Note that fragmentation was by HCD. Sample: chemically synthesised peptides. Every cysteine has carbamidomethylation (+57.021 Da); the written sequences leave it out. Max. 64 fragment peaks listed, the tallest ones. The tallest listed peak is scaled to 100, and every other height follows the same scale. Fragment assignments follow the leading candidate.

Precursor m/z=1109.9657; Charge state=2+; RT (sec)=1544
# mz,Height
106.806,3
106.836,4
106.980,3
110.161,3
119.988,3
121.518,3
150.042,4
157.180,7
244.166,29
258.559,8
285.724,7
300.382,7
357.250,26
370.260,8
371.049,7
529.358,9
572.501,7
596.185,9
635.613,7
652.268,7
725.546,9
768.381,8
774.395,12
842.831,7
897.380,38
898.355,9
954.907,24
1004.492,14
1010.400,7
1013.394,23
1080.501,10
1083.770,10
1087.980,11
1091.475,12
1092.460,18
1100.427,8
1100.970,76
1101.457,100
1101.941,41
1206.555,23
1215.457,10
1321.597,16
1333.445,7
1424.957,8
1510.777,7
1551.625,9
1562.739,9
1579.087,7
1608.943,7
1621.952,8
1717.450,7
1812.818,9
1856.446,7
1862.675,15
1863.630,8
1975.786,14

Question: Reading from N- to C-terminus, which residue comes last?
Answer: Lysine, written K.

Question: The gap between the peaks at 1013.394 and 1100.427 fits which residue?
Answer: The residue mass of serine (S) is 87.032, which matches the gap of 87.033.

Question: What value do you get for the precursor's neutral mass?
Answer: 2217.917 Da, from (m/z − 1.00728) × 2.

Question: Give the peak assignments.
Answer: 244.166 = y2 +PK, 357.250 = y3 +L, 774.395 = y7, 1004.492 = y9 +TE, 1206.555 = y11 +SD, 1321.597 = y12 +D, 1551.625 = y14 +DD, 897.380 = y16(2+) +NK, 954.907 = y17(2+) +D, 898.355 = b7, 1013.394 = b8 +D, 1100.427 = b9 +S, 1215.457 = b10 +D, 1862.675 = b16, 1975.786 = b17 +L, 1100.970 = precursor-H2O(2+), 1101.457 = precursor-NH3(2+)

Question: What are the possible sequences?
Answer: YFDNKDDDSDTETSNDLPK
Reliability: 0.99

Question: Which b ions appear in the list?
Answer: b7, b8, b9, b10, b16 and b17.